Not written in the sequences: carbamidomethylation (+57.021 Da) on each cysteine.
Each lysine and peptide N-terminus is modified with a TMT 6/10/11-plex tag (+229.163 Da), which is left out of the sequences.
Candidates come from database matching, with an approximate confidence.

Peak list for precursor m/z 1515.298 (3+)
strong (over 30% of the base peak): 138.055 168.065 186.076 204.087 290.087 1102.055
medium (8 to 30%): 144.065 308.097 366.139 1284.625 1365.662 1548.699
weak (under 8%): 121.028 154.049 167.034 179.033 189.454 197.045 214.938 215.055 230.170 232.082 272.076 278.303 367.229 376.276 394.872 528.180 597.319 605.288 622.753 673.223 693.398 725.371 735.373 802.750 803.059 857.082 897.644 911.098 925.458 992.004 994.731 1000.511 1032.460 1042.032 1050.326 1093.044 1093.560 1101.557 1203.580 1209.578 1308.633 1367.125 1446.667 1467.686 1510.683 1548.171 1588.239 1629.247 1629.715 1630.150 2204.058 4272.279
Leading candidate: HTEQAEFHVSDN(HexNAc4Hex5NeuGc3)K
Conf.: 0.90
Modified residues: an N-glycan of composition HexNAc4Hex5NeuGc3 on N12
Molecular formula: C176[13C]8H289N29[15N]2O100
Calculated mass: 4542.8691 Da
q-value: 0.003
Order taken from the database: T2-E3, A5-E6, F7-H8, S10-D11
Annotation: 138.055 ox HexNAc fragment; 144.065 ox HexNAc fragment; 168.065 ox HexNAc-2H2O; 186.076 ox HexNAc-H2O; 204.087 ox HexNAc; 230.170 whole tag; 290.087 ox NeuGc-H2O; 308.097 ox NeuGc; 366.139 ox HexHexNAc; 367.229 b(1); 376.276 y(1); 597.319 b(3); 605.288 b(8)++; 725.371 b(4); 925.458 b(6); 1000.511 Y0++; 1102.055 Y1++; 1203.580 Y2++; 1209.578 b(8); 1284.625 Y3++; 1308.633 b(9); 1365.662 Y4++; 1446.667 Y5++; 1510.683 b(11)

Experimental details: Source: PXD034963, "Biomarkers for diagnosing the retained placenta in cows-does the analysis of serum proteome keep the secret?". Organism: Bos taurus. The digest was prepared with trypsin. Instrument for these spectra: Q Exactive.